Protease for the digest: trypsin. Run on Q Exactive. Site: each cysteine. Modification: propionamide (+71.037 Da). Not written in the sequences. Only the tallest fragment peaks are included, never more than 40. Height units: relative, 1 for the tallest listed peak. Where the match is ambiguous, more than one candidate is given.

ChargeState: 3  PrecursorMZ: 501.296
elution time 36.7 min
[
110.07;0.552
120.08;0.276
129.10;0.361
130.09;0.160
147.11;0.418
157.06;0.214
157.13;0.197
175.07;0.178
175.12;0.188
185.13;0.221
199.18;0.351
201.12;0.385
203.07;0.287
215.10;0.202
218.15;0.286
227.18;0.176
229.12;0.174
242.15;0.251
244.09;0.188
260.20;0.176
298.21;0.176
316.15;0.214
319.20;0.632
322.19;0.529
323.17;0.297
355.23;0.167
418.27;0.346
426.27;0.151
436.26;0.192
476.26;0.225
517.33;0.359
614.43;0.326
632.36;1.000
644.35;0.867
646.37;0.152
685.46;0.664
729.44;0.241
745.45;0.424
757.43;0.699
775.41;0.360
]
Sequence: LAHPGPALLDVVTAK (99%)
Elemental formula: C69H116N18O19
Bond coverage: 11 of 14
Specificity: one end was not made by the enzyme
Residues whose order the peaks leave open: L1-A2, P4-G5, P6-A7
What each peak is:
imm H 110.07
y1-H2O+ 129.10
y1-NH3+ 130.09
y1+ 147.11
a2+ 157.13
b2+ 185.13
LL-CO internal 199.18
y2-NH3+ 201.12
DV internal 215.10
y2+ 218.15
LL internal 227.18
LD internal 229.12
ALL internal 298.21
y3+ 319.20
b3+ 322.19
PGPA internal 323.17
y4+ 418.27
PGPAL internal 436.26
b5+ 476.26
y5+ 517.33
y6+ 632.36
b7+ 644.35
a8+ 729.44
y7+ 745.45
b8+ 757.43